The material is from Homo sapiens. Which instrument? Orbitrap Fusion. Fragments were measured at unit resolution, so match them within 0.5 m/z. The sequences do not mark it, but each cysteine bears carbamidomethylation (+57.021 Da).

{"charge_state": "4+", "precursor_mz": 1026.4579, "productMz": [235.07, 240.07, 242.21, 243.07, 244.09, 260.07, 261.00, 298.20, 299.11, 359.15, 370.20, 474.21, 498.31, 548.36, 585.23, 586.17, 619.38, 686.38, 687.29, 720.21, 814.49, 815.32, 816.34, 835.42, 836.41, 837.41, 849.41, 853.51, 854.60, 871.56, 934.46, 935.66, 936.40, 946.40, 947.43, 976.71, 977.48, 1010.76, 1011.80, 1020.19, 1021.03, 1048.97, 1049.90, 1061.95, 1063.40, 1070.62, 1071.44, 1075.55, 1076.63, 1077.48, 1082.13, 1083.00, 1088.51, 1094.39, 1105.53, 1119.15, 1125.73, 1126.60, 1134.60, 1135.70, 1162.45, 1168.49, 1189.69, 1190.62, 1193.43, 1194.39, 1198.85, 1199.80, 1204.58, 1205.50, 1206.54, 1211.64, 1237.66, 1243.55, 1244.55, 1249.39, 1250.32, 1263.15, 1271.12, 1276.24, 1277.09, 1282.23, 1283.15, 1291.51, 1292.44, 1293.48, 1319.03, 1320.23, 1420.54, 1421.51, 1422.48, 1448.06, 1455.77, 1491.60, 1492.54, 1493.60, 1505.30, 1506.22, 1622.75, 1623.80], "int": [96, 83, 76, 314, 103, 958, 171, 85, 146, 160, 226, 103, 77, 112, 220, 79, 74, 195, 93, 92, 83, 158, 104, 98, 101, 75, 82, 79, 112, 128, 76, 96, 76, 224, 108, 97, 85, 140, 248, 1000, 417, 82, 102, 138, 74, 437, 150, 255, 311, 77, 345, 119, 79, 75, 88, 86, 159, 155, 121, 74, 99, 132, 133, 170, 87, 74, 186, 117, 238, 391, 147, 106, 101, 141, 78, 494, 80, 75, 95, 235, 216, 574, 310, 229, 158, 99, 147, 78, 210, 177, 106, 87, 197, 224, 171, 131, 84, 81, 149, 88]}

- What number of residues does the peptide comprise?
  It contains 36 residues.

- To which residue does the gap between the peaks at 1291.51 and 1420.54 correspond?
  Observed difference: 129.03. Matching residue: glutamate (E). Residue mass: 129.04.

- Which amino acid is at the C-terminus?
  Lysine, symbol K.

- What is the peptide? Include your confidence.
  1) MQVDQEEPHVEEQQQQTPAENK(+8)AESEEMETSQAGSK(+8)	99%

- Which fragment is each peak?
  242.21 -> y2, 243.07 -> b2-17, 260.07 -> b2, 299.11 -> y3, 359.15 -> b3, 370.20 -> y4, 474.21 -> b4, 498.31 -> y5, 585.23 -> y6, 586.17 -> y6 isotope, 686.38 -> y7, 687.29 -> y7 isotope, 814.49 -> y15^2+, 815.32 -> y8, 816.34 -> y8 isotope, 854.60 -> b14^2+, 871.56 -> y16^2+ or b22^3+, 936.40 -> y17^2+, 946.40 -> y9, 947.43 -> y9 isotope, 1020.19 -> y19^2+, 1070.62 -> y20^2+, 1075.55 -> y10, 1094.39 -> b9, 1134.60 -> y21^2+, 1189.69 -> y22-18^2+, 1193.43 -> b10, 1194.39 -> b10 isotope, 1198.85 -> y22^2+, 1204.58 -> y11, 1282.23 -> y34^3+, 1291.51 -> y12, 1292.44 -> y12 isotope, 1420.54 -> y13, 1421.51 -> y13 isotope, 1455.77 -> y26^2+, 1491.60 -> y14, 1492.54 -> y14 isotope, 1505.30 -> y27^2+

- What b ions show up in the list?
  b2, b3, b4, b9, b10 and b14.

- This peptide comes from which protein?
  Heat shock 70 kDa protein 4 (HSPA4, P34932), residues 522 to 557.